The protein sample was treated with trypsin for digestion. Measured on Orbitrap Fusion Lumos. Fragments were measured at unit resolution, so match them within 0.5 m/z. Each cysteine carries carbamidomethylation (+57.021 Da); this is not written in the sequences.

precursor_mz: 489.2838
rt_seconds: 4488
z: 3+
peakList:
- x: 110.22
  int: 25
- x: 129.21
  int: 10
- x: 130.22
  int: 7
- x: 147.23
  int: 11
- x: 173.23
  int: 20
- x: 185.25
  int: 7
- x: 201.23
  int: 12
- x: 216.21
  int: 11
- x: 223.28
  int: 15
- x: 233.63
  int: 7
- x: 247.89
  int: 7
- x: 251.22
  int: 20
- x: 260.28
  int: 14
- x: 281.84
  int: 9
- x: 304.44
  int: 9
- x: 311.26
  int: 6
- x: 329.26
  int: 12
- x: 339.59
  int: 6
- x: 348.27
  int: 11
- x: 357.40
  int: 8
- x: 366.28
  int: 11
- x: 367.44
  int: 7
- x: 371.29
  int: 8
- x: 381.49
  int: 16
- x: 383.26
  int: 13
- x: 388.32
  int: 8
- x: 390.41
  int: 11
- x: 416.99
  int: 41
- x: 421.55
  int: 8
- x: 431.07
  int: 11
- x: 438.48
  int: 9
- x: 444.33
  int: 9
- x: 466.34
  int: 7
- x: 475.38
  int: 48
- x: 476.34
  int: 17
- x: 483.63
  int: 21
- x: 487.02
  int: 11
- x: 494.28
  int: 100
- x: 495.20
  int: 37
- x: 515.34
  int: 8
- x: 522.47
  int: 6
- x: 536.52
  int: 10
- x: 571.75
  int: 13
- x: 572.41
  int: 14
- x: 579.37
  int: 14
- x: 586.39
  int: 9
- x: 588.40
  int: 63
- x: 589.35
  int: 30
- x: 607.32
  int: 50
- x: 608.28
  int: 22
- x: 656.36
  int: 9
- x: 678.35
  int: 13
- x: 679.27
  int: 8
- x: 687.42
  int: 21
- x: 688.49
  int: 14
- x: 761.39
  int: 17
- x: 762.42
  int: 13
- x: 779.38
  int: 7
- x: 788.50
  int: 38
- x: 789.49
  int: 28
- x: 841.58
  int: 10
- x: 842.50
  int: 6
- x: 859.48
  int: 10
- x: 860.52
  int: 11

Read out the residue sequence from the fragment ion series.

Precursor: m/z 489.2838; charge: 3+; neutral mass: 1464.830 Da.

y ions in order from the C-terminus, measured from water plus a proton (19.018):
y1 147.23: +128.21 = K/Q
y2 260.28: +113.05 = L/I
y3 388.32: +128.04 = K/Q
y4 475.38: +87.06 = S
y5 588.40: +113.02 = L/I
y6 687.42: +99.02 = V
y7 788.50: +101.08 = T
y8 859.48: +70.98 = A
Gap from the last y ion to MH+: 606.36 = an unread stretch

Reading from the N-terminal end, the b series starts at a proton (1.007):
b2 251.22: +250.21 = a gap consistent with H + L/I, or S + Y
b3 366.28: +115.06 = D
b4 494.28: +128.00 = K/Q
b5 607.32: +113.04 = L/I
b6 678.35: +71.03 = A
b7 779.38: +101.03 = T

Partial sequence: (250.21 Da)D(K/Q)LATVLS(K/Q)L(K/Q). Any L could be I.

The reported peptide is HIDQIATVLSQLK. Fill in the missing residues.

The gap of 250.21 is HI, calculated 250.143.
Calculated mass 1464.830 Da; observed 1464.830 Da.

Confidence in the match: 99%
Annotated peaks: 147.23 -> y1, 247.89 -> b4++, 251.22 -> b2, 260.28 -> y2, 304.44 -> b5++, 339.59 -> b6++, 366.28 -> b3, 371.29 -> y3-NH3, 388.32 -> y3, 390.41 -> b7++, 466.34 -> a4, 475.38 -> y4, 476.34 -> y4 iso1, 483.63 -> prec-H2O+++, 487.02 -> y9++, 494.28 -> b4, 495.20 -> b4 iso1, 579.37 -> a5, 588.40 -> y5, 589.35 -> y5 iso1, 607.32 -> b5, 678.35 -> b6, 687.42 -> y6, 761.39 -> b7-H2O, 779.38 -> b7, 788.50 -> y7, 841.58 -> y8-H2O, 859.48 -> y8, 860.52 -> b8-H2O